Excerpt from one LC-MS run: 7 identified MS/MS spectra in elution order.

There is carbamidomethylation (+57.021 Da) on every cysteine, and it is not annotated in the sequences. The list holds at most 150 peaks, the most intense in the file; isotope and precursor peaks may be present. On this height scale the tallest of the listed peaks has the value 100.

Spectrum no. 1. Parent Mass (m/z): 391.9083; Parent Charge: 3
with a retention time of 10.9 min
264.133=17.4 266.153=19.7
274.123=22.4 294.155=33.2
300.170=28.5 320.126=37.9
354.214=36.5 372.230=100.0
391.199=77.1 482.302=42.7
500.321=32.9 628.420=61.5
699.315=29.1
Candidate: DGFIIKKPQK (0.90)
Mods: none
Chemical formula: C55H92N14O14
Error: +9.6 ppm
Backbone bonds with an ion: 4 of 9
Measured neutral mass: 1172.703 Da
Order taken from the database: D1-F3, P8-K10
Fragment annotation: 372.230 (y3), 628.420 (y5), 320.126 (b3), 354.214 (y3-H2O), 500.321 (y4)

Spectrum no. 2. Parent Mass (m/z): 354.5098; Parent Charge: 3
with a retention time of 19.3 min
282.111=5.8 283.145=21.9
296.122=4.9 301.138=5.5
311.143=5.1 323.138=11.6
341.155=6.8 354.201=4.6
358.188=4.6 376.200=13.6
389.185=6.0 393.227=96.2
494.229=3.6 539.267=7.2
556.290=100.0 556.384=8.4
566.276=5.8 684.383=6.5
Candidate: FDDKYFAR (0.90)
Mods: none
Chemical formula: C50H68N12O14
Error: +9.2 ppm
Backbone bonds with an ion: 3 of 7
Measured neutral mass: 1060.508 Da
Order taken from the database: F1-D3, F6-R8
Fragment annotation: 556.290 (y4), 393.227 (y3), 376.200 (y3-NH3), 539.267 (y4-NH3), 684.383 (y5)

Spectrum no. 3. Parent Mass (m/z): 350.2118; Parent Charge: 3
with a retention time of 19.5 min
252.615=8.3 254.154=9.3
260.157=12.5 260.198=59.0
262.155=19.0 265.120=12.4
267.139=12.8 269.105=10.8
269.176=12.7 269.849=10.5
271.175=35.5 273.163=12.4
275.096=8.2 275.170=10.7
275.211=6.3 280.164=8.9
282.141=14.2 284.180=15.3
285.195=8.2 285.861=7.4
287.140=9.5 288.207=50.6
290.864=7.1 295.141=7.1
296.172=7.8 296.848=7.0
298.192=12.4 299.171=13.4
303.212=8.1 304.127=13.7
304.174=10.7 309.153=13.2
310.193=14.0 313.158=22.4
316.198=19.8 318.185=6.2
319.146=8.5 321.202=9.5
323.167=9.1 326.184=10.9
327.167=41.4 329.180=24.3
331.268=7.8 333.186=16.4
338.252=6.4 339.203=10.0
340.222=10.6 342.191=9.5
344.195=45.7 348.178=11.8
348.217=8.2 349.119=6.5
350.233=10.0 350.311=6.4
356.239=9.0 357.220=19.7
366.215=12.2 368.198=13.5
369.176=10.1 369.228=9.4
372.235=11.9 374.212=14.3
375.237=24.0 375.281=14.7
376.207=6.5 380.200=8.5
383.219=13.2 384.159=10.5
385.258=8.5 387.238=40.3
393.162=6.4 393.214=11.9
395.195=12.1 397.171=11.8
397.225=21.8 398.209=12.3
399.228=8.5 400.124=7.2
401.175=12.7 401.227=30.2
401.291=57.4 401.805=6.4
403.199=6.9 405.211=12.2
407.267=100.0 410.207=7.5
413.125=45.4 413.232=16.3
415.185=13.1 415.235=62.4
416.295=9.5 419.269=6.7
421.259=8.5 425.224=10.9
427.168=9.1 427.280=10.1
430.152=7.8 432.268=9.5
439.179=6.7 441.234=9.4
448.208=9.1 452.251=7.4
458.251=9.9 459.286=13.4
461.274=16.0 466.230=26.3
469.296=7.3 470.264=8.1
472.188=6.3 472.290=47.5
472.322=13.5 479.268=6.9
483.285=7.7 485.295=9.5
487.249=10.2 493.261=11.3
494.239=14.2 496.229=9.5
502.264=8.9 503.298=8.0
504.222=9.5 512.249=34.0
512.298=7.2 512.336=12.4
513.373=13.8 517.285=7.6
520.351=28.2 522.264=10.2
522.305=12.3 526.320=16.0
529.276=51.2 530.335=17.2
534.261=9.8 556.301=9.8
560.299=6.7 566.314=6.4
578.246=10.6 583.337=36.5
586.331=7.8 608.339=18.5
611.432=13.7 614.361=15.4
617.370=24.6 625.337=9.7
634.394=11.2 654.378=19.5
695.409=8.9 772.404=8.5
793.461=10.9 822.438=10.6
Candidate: KSGAANIFIK (0.98)
Mods: none
Chemical formula: C48H81N13O13
Error: +5.6 ppm
Backbone bonds with an ion: 5 of 9
Measured neutral mass: 1047.614 Da
Order taken from the database: K1-A4, I9-K10
Fragment annotation: 407.267 (y3), 415.235 (b5), 260.198 (y2), 529.276 (b6), 344.195 (b4), 327.167 (b4-NH3), 387.238 (a5), 512.249 (b6-NH3), 520.351 (y4), 617.370 (y5-NH3), 397.225 (b5-H2O), 316.198 (a4), 299.171 (internal ANI), 398.209 (b5-NH3), 634.394 (y5), 326.184 (b4-H2O), 625.337 (b7-NH3), 772.404 (b8-NH3), 452.251 (y9-NH3²⁺)

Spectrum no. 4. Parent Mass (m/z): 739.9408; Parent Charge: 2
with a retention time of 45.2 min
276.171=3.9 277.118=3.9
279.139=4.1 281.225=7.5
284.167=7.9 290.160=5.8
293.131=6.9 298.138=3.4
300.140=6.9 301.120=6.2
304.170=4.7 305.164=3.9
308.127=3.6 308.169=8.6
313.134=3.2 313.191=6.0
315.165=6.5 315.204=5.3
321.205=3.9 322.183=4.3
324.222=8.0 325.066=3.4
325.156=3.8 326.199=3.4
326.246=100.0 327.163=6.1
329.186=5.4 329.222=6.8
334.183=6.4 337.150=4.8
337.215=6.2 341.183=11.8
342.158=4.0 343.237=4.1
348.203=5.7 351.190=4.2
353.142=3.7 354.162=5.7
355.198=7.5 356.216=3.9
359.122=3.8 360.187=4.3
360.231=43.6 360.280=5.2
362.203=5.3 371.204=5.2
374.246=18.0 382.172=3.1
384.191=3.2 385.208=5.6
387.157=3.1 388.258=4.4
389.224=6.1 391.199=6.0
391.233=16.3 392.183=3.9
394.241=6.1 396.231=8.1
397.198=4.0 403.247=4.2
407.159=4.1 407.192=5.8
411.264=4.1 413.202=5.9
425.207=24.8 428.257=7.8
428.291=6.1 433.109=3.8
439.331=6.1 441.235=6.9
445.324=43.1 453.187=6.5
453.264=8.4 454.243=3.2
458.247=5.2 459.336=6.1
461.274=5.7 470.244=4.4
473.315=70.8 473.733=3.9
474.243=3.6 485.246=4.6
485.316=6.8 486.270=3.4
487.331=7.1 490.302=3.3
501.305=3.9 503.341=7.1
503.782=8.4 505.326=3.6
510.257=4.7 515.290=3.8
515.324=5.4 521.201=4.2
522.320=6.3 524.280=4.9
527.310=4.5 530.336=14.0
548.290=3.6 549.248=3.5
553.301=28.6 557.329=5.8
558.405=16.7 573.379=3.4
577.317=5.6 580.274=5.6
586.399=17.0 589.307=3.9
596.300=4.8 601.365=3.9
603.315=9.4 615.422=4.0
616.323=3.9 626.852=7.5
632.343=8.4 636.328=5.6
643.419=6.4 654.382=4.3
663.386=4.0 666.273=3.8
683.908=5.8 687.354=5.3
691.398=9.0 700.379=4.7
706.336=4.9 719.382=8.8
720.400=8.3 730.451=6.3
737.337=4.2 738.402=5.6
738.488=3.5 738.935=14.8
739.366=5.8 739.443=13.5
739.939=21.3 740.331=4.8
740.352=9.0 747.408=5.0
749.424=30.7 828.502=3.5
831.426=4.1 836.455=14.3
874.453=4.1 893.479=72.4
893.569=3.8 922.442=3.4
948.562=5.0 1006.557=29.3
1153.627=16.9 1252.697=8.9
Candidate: IIVFIGSPVKYDK (0.99)
Mods: none
Chemical formula: C72H115N15O18
Error: +8.5 ppm
Backbone bonds with an ion: 8 of 12
Measured neutral mass: 1477.867 Da
Order taken from the database: P8-V9, Y11-K13
Fragment annotation: 326.246 (b3), 893.479 (y8), 473.315 (b4), 360.231 (internal IVF), 749.424 (y6), 1006.557 (y9), 553.301 (y4), 425.207 (y3), 739.939 (p²⁺), 586.399 (b5), 1153.627 (y10), 558.405 (a5), 391.233 (internal VKY), 836.455 (y7), 341.183 (internal GSPV), 603.315 (internal PVKYD), 1252.697 (y11), 503.782 (y9²⁺), 355.198 (internal IGSP), 626.852 (y11²⁺), 643.419 (b6), 730.451 (b7), 407.192 (y3-H2O), 577.317 (y10²⁺), 615.422 (a6)

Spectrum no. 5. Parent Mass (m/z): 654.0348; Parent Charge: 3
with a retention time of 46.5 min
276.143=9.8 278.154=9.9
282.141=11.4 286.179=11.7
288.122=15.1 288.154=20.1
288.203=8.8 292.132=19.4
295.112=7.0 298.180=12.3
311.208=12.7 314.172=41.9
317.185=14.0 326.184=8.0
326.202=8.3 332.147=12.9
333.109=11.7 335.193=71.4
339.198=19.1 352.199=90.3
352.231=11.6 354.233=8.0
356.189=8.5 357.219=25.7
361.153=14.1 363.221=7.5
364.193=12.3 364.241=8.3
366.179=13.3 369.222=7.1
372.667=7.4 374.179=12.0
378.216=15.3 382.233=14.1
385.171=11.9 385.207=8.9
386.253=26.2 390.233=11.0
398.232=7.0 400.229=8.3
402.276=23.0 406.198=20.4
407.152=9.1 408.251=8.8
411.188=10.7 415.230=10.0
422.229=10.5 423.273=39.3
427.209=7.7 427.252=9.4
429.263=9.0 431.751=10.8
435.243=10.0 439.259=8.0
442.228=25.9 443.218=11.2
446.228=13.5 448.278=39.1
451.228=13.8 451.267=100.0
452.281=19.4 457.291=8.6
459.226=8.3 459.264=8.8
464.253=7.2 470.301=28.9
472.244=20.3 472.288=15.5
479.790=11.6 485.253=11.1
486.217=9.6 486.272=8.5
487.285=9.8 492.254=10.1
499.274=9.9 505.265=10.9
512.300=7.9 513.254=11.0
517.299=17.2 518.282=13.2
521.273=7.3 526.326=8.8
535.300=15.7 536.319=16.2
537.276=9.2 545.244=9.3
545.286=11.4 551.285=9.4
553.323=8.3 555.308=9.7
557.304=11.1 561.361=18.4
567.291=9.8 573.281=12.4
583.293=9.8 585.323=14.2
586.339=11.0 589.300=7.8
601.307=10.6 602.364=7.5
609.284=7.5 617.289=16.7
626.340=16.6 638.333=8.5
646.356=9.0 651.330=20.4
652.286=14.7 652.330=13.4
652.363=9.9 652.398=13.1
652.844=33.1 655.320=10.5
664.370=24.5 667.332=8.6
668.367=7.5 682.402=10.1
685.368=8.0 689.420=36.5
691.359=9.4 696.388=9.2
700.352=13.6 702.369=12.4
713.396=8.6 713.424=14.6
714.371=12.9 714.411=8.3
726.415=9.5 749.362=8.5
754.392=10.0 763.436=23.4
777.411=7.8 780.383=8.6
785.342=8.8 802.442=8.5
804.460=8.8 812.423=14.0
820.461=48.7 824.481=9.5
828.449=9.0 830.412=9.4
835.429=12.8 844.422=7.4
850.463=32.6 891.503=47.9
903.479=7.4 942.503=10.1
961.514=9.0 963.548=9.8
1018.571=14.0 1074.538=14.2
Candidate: KVEIDKDLQAMQLLSTK (0.99)
Mods: none
Chemical formula: C85H150N22O28S
Error: +5.9 ppm
Backbone bonds with an ion: 11 of 16
Measured neutral mass: 1959.083 Da
Order taken from the database: K1-E3, L8-Q9, S15-K17
Fragment annotation: 335.193 (y3), 820.461 (y7), 891.503 (y8), 448.278 (y4), 689.420 (y6), 470.301 (b4), 357.219 (b3), 472.244 (internal IDKD), 452.281 (b4-H2O), 339.198 (b3-H2O), 561.361 (y5), 535.300 (b9²⁺), 713.424 (b6), 585.323 (b5), 317.185 (y3-H2O), 691.359 (b12-H2O²⁺), 696.388 (b6-NH3), 828.449 (b7), 486.272 (internal MQLL), 802.442 (y14²⁺)

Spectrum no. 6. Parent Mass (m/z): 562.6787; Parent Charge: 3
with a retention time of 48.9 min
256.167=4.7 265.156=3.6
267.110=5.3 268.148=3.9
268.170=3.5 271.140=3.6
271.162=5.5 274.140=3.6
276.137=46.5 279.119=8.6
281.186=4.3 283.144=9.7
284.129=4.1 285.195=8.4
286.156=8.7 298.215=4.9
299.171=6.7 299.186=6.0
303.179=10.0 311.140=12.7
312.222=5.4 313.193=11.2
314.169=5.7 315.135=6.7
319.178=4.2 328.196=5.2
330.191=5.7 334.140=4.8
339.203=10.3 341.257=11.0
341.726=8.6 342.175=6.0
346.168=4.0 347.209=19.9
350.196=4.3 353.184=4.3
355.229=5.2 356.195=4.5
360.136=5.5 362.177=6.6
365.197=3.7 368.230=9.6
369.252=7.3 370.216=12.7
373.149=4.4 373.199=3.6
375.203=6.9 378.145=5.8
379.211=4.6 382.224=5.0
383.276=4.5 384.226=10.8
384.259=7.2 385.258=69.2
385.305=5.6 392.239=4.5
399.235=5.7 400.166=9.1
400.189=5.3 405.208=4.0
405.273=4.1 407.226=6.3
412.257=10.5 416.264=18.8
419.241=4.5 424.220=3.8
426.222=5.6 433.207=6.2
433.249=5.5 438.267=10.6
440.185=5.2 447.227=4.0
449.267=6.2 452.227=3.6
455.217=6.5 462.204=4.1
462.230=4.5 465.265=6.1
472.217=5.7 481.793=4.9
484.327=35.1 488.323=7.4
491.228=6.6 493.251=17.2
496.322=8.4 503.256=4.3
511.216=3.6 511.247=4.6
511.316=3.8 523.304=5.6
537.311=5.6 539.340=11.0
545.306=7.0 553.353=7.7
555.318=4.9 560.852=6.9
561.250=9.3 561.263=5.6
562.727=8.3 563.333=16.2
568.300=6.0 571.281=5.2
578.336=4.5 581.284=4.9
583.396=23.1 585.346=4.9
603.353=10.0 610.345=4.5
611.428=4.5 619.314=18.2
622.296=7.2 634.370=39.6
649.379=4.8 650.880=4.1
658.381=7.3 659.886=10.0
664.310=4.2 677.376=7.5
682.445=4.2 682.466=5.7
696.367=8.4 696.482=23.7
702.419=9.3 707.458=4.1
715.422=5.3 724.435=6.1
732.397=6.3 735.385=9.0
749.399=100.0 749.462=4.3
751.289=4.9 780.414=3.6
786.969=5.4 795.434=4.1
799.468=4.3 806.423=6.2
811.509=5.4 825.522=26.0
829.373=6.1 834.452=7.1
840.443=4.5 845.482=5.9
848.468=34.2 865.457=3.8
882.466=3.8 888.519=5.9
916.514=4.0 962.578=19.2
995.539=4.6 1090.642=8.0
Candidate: IAAIGAVQHELVVPLR (0.99)
Mods: none
Chemical formula: C77H132N22O20
Error: +9.2 ppm
Backbone bonds with an ion: 10 of 15
Measured neutral mass: 1685.014 Da
Order taken from the database: G5-V7, P14-R16
Fragment annotation: 385.258 (y3), 484.327 (y4), 825.522 (y7), 696.482 (y6), 583.396 (y5), 962.578 (y8), 341.257 (a4), 368.230 (y3-NH3), 1090.642 (y9), 369.252 (b4), 299.171 (internal AVQ), 724.435 (b8), 537.311 (y9-NH3²⁺), 786.969 (y15²⁺), 481.793 (y8²⁺), 256.167 (b3), 356.195 (internal GAVQ), 650.880 (y12-NH3²⁺), 365.197 (internal VQH)

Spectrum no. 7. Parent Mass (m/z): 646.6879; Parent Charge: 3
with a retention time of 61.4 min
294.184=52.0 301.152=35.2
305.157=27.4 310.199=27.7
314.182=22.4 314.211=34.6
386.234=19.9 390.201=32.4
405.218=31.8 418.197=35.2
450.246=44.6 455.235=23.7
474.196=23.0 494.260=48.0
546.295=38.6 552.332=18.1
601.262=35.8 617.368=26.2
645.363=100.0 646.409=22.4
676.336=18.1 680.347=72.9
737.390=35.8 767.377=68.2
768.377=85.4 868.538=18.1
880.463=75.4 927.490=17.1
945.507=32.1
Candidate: KVSSSGVVNSLLSWAEFK (0.90)
Mods: none
Chemical formula: C88H140N22O27
Error: +8.3 ppm
Backbone bonds with an ion: 7 of 17
Measured neutral mass: 1937.042 Da
Order taken from the database: K1-G6, V7-S10, A15-E16, F17-K18
Fragment annotation: 880.463 (y7), 680.347 (y5), 767.377 (y6), 294.184 (y2), 494.260 (y4), 546.295 (b6), 301.152 (internal VNS), 314.211 (internal SLL), 945.507 (b10), 405.218 (y3-H2O), 314.182 (b7-H2O²⁺), 927.490 (b10-H2O)

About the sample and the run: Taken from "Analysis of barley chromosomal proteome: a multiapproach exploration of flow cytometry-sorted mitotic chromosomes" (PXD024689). Organism of origin: Hordeum vulgare. Sample details: strain: Morex. Digestion: trypsin. The instrument was maXis.